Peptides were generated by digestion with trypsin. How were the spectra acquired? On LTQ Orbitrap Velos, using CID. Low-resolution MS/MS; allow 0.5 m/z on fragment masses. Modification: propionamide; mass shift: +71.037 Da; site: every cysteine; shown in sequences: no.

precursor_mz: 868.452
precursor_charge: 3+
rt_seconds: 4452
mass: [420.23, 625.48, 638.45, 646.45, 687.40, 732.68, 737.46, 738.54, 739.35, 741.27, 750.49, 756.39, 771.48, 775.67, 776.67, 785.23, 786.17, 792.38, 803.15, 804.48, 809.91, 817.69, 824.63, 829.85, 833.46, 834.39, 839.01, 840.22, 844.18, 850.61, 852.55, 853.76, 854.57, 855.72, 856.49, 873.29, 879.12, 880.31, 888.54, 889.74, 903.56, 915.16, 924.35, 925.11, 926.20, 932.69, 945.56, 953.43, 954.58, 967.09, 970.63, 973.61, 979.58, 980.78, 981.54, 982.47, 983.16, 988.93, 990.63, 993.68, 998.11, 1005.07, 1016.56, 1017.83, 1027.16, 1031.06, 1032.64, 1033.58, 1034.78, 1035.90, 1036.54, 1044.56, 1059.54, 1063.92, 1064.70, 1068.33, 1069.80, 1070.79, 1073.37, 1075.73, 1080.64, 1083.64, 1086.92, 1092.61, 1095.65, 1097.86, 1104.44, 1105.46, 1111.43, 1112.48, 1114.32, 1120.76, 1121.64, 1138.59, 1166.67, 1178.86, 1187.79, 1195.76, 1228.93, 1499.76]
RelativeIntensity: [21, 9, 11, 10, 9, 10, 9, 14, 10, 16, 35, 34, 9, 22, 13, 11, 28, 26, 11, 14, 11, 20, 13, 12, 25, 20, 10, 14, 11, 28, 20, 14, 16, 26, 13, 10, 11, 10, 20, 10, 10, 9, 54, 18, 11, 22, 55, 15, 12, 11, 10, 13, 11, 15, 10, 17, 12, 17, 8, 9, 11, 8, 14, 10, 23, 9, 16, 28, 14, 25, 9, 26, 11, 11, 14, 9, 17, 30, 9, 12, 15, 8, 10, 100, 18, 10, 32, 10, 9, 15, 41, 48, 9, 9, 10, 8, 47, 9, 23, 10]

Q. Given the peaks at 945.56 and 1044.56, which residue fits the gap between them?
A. They sit 99.00 apart, and that matches valine (V) (residue mass 99.07).

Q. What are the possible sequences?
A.
1. ITEDIAINYAPDGSVVGIEILDASK | 99%

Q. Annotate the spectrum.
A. {"y4": 420.23, "y6": 646.45, "b13++": 687.40, "y15++": 750.49, "b7": 756.39, "y16++": 786.17, "y8": 888.54, "y8 iso1": 889.74, "b18++": 915.16, "y18++": 924.35, "y9": 945.56, "b19++": 979.58, "y20++ or b9-NH3": 1016.56, "b9": 1033.58, "b9 iso1": 1034.78, "y10": 1044.56, "y21++": 1073.37, "b21++": 1092.61, "b10": 1104.44, "b10 iso1": 1105.46, "y15": 1499.76}

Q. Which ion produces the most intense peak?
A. The ion b21++ gives the peak at m/z 1092.61; it corresponds to the first 21 residues (ITEDIAINYAPDGSVVGIEIL), charge 2+.

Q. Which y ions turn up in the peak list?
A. y4, y6, y8, y9, y10, y15, y16, y18 and y21.

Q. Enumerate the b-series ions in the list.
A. b7, b9, b10, b13, b18, b19 and b21.

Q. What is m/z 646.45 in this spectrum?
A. The peak at m/z 646.45 is the ion y6, which here means the last 6 residues (ILDASK), charge 1+.